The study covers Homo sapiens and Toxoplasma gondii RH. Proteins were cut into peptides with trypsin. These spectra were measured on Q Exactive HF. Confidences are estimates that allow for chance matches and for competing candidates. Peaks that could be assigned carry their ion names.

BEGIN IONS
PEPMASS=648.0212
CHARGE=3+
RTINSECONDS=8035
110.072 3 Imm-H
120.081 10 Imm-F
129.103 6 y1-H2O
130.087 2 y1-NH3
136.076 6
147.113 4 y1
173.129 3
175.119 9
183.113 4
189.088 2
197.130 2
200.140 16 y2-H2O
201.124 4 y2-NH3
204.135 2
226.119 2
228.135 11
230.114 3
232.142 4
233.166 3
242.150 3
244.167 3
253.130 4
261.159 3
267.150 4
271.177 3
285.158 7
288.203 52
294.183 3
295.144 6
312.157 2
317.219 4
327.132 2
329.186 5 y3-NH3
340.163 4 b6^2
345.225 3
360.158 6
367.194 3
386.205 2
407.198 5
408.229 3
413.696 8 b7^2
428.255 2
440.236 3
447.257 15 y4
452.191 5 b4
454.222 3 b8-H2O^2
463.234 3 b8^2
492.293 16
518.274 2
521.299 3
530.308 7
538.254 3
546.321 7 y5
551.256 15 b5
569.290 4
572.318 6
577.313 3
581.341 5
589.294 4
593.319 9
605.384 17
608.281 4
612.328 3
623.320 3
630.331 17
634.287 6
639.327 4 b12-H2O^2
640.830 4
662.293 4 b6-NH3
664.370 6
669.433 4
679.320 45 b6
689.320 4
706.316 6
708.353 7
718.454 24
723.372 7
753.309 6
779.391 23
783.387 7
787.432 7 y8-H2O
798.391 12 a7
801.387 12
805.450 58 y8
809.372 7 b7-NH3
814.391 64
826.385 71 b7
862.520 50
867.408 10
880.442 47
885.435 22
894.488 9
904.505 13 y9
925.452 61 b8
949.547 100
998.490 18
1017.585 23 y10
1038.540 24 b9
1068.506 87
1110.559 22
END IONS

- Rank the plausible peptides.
  AHQDVQFVLVSATVTQAK
How sure: very strong
Further peaks fit a co-eluting peptide: DTQSGSLLFIGR [z=2] - y1 175.119, y2 232.142, y3 345.225, y4 492.293, y8 862.520, y9 949.547